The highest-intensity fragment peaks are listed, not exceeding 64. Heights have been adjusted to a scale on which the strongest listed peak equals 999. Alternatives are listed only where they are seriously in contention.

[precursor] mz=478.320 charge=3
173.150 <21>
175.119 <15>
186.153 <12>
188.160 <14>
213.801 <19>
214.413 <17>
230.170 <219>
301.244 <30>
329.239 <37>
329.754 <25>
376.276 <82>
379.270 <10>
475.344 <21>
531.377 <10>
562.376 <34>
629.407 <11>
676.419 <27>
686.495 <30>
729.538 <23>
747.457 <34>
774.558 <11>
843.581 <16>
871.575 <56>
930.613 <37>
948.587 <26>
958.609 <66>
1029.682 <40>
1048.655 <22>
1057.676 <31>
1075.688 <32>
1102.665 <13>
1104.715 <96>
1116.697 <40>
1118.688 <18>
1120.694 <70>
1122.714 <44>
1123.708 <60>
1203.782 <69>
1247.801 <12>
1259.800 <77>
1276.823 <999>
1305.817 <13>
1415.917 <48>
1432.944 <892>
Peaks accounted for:
mz,ion
1432.944,p
230.170,cleaved tag
1104.715,y6
376.276,y1
958.609,b5
871.575,b4
1029.682,a6
329.239,b1
930.613,a5
562.376,y3
747.457,y5
1057.676,b6
686.495,b2
301.244,a1
676.419,y4
729.538,a3
475.344,y2
843.581,a4
379.270,b3²⁺
Peptide call: (tmt)-VK(tmt)ANSVK(tmt) (near certain, 99%)
Theoretical neutral mass: 1431.9382 Da; Intensity explained: 51%; Bond coverage: 6 of 6; Organism: Homo sapiens; Observed mass: 1431.938 Da

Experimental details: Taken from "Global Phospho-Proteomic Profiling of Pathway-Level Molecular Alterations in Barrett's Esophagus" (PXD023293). The sample was obtained from Homo sapiens. Conditions of this sample: material: esophageal biopsy; multiplexed: Barrett's esophagus, paired adjacent normal and non-Barrett's control biopsies. Enzymatic digestion was performed using trypsin. Data were collected on Q Exactive HF-X. The software merged each recognised isotope cluster into one peak at charge 1.